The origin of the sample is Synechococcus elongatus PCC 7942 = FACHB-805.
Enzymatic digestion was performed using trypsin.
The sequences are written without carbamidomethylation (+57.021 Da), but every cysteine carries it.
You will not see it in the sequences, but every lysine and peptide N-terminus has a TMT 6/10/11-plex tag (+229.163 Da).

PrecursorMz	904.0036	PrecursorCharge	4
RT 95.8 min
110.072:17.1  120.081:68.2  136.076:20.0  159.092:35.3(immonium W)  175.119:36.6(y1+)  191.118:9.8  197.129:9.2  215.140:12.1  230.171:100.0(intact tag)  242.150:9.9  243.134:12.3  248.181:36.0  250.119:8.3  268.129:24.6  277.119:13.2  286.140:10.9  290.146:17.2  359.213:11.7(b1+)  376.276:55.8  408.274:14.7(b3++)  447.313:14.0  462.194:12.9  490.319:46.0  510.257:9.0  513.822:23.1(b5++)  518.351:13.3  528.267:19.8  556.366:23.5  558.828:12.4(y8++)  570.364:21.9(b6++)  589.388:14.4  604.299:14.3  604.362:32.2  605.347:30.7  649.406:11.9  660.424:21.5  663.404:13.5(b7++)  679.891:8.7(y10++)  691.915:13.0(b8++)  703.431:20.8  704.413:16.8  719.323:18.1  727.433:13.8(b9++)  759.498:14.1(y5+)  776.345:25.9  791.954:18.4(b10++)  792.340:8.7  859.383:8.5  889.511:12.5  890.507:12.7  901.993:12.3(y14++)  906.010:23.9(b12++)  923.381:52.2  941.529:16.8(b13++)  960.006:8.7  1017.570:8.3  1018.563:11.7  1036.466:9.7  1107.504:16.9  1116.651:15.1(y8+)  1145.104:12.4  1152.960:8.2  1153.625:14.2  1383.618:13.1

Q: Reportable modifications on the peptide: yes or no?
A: No, nothing to report.

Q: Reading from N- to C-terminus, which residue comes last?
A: Residue: arginine (R).

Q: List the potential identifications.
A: EVKPNLWGAELDALMELEGNWGAVKR
P(correct): 0.99
Lower-ranked matches: -

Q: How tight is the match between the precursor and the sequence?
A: We calculate m/z 904.0008, so the error is +3.1 ppm.